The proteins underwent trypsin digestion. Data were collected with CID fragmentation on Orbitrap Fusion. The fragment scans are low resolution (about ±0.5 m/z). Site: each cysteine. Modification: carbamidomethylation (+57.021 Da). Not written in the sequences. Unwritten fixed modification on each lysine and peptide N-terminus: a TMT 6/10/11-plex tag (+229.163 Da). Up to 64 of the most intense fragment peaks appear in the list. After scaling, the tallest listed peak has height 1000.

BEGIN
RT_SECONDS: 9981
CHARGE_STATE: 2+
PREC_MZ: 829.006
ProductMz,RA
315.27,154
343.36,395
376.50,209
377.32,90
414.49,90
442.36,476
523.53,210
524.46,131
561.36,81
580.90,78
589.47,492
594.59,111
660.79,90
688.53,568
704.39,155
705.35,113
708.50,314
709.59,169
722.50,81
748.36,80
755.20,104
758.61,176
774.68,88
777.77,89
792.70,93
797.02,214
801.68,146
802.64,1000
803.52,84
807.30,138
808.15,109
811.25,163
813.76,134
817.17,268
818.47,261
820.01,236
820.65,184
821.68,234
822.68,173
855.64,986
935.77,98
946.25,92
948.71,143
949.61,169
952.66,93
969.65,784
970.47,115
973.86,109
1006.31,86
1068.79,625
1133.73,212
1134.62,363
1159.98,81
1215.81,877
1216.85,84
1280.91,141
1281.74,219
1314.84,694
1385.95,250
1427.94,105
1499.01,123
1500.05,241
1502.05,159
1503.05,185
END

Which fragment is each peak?
* 758.61 = y6
* 855.64 = y7
* 969.65 = y8
* 1068.79 = y9
* 1215.81 = y10
* 1314.84 = y11
* 343.36 = b1
* 442.36 = b2
* 589.47 = b3
* 688.53 = b4
* 802.64 = b5
* 1385.95 = b10
* 952.66 = y8-NH3
* 315.27 = a1
* 414.49 = a2
* 774.68 = a5
* 820.01 = precursor-H2O++
* 803.52 = b5 iso1
* 970.47 = y8 iso1
* 1216.85 = y10 iso1

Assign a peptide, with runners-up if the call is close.
1) LVFVNPPYLLPR 99%

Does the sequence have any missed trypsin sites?
It has none.